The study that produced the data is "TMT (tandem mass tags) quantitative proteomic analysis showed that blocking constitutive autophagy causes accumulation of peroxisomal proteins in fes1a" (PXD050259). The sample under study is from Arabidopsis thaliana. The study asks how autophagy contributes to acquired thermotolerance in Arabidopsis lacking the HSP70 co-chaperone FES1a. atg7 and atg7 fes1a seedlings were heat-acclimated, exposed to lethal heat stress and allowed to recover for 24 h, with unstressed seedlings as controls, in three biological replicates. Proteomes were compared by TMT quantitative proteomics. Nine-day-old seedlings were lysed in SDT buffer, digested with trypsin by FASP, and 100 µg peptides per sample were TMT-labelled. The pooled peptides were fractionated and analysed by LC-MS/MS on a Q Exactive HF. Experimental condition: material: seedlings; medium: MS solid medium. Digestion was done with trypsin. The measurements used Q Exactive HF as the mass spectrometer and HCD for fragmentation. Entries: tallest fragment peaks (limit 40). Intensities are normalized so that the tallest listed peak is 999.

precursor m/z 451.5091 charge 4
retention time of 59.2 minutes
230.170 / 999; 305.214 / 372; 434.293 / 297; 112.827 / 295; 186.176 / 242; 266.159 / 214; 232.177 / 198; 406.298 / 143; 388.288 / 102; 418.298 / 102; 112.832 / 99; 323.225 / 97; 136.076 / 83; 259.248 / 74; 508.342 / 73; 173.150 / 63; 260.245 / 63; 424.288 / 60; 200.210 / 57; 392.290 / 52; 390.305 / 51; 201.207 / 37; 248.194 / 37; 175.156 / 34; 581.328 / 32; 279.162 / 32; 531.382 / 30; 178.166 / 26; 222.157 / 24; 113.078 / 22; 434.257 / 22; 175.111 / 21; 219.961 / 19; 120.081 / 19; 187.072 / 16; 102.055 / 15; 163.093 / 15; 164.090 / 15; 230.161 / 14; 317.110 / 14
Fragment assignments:
508.342 → y2
418.298 → b1
531.382 → b2
434.293 → y1-NH3
390.305 → a1
305.214 → cleaved tag
Rank 1: (tmtpro)-LIGM(ox)RMTDGGK(tmtpro), unlikely / (tmtpro)-LIGESNDYVGK(tmtpro), unlikely
More than one sequence is compatible with the scan.